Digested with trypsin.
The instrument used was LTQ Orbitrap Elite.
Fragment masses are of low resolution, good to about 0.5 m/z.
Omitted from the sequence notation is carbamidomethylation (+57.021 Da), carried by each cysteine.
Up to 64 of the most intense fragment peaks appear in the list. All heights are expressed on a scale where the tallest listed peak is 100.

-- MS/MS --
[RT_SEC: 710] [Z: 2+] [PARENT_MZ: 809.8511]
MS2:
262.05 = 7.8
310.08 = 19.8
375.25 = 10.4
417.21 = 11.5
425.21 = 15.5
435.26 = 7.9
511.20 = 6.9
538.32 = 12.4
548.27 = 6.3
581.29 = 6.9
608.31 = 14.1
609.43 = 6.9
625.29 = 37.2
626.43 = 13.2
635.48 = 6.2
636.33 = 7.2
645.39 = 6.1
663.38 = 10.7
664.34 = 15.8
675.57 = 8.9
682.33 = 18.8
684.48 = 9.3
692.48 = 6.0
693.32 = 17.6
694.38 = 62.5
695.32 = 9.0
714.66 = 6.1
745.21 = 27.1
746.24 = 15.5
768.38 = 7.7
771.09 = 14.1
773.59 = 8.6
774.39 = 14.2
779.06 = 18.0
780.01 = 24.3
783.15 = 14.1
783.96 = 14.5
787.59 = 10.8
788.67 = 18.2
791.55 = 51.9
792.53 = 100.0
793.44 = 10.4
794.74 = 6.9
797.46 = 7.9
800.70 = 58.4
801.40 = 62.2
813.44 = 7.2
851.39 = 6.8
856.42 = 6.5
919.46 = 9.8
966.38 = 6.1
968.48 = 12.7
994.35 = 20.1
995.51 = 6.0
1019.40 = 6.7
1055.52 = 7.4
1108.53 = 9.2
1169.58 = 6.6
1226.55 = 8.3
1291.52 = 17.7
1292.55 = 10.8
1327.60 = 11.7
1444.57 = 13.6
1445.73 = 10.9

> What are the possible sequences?
#1 QYTGGGSGNDTGVDYK [99%]

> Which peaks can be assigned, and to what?
310.08: y2 +YK, 425.21: y3 +D, 581.29: y5 +GV, 682.33: y6 +T, 797.46: y7 +D, 968.48: y9 +GN, 1055.52: y10 +S, 1169.58: y12 +GG, 1226.55: y13 +G, 1327.60: y14 +T, 375.25: b3-H2O, 919.46: b10-H2O, 1291.52: b14-H2O, 1444.57: a15, 664.34: y6-H2O or y14++, 800.70: precursor-H2O++

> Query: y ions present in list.
y2, y3, y5, y6, y7, y9, y10, y12, y13 and y14.